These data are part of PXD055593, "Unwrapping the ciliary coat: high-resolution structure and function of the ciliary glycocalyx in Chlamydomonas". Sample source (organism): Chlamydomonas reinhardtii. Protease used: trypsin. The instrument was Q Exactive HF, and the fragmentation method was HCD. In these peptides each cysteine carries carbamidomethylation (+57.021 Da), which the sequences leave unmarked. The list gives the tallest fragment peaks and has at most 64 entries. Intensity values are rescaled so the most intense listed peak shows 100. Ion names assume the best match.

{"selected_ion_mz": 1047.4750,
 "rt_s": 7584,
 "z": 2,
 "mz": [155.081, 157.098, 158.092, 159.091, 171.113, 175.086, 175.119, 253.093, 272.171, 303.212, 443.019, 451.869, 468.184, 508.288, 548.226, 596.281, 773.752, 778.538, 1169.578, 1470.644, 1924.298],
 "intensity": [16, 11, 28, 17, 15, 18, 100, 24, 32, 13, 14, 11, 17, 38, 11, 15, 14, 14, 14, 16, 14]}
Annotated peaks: {"y1+": 175.119, "y4+": 508.288, "y1-NH3+": 158.092, "HD internal": 253.093, "W immonium": 159.091, "y13+": 1470.644, "y11+": 1169.578, "b2+": 157.098}
Potential peptides:
1) GVDTGGHDWEGAAFADAYVR 0.90
Formula: C92H128N26O31; Error: +5.5 ppm; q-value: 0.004; Cleavage: one end was not made by the enzyme; Order not shown by the fragments: G1-V2, D3-H7, D8-W9, E10-D16, A17-V19